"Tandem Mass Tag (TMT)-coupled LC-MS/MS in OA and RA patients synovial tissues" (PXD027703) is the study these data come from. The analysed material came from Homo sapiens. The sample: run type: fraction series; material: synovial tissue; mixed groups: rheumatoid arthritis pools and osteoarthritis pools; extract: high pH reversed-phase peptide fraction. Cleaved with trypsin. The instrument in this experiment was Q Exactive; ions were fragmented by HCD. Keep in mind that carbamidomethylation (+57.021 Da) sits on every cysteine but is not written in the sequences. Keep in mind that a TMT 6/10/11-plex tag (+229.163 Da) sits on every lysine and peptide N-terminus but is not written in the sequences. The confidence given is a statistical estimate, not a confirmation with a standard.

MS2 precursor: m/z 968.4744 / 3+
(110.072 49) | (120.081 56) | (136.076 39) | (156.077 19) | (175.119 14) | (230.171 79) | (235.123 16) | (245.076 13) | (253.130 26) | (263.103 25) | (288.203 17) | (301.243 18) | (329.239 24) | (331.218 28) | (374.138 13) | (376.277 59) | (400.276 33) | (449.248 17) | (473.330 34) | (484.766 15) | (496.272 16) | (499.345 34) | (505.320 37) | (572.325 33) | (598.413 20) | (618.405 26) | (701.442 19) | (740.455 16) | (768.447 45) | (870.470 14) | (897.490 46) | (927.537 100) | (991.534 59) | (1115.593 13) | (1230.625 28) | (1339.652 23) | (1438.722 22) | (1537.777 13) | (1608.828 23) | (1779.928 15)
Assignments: y1 +K = 376.28 | y2 +E = 505.32 | y3 +L = 618.41 | y6 +PEM[+15.9949] = 991.53 | y6^2 = 496.27 | b1 +T = 331.22 | b4 +PSG = 572.33 | b6 +PV = 768.45 | b7 +E = 897.49 | b9 +AF = 1115.59 | b10 +D = 1230.63 | y4-64 = 701.44 | y6-64 = 927.54 | a2 = 400.28 | a6 = 740.46 | internal DE = 245.08 | internal FD = 263.10 | internal PEM[+15.9949] = 374.14 | imm(F) = 120.08 | imm(Y) = 136.08 | whole tag = 230.17
Likeliest peptide: TPSGPVEAFDFDEYQPEM[+15.9949]LEK, probable; else TPSGPVEAFDFDEYQP[+15.9949]EMLEK, unlikely
Chemical formula: C125[13C]8H197N25[15N]2O43S; Monoisotopic mass: 2902.3988 Da; Error: +0.9 ppm; Intensity explained: 66%; Backbone bonds with an ion: 10 of 20; Protein: Collagen alpha-3(VI) chain (COL6A3, P12111); Position in protein: 1893-1913; Measured neutral mass: 2902.401 Da